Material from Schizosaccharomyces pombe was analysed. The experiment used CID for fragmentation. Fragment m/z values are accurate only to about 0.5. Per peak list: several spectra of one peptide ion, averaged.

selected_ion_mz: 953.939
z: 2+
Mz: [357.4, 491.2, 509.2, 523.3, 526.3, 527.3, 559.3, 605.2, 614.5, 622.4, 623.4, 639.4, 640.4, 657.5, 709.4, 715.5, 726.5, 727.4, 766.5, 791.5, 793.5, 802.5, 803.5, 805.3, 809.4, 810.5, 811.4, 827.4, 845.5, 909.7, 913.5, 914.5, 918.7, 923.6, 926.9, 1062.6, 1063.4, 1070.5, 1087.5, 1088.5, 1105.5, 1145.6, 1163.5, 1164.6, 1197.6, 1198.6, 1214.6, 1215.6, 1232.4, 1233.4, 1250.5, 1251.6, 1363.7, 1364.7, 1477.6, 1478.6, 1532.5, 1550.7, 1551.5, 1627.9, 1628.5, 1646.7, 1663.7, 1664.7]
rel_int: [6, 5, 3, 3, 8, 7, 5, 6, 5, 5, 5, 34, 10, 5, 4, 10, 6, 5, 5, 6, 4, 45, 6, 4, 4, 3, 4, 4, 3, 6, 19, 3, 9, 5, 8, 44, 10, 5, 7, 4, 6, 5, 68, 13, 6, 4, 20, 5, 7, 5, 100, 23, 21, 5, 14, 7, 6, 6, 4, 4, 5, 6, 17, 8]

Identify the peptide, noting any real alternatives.
* ENGENLSTMESTQELPK - very high, 99%

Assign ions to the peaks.
y3 +LPK at 357.4 | y5 +QE at 614.5 | y6 +T at 715.5 | y7 +S at 802.5 | y9 +ME at 1062.6 | y10 +T at 1163.5 | y11 +S at 1250.5 | y12 +L at 1363.7 | y13 +N at 1477.6 | b8 at 845.5 | b10 +ME at 1105.5 | b14 at 1550.7 | y8-H2O at 913.5 | y10-H2O at 1145.6 | b5-H2O at 526.3 | b6-H2O at 639.4 | b8-H2O at 827.4 | b10-H2O at 1087.5 | b14-H2O at 1532.5 | y15 or b15 at 1663.7 | b6-H2O iso1 at 640.4 | y7 iso1 at 803.5 | y9 iso1 at 1063.4 | y10 iso1 at 1164.6 | y11 iso1 at 1251.6 | y12 iso1 at 1364.7 | y13 iso1 at 1478.6 | b14 iso1 at 1551.5

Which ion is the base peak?
Assignment for m/z 1250.5: y11, i.e. the last 11 residues (STMESTQELPK), charge 1+.

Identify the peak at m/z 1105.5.
The m/z 1105.5 peak is b10, meaning the first 10 residues (ENGENLSTME), charge 1+.

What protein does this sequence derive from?
Nucleoporin nup60 (nup60, O74500), residues 709 to 725.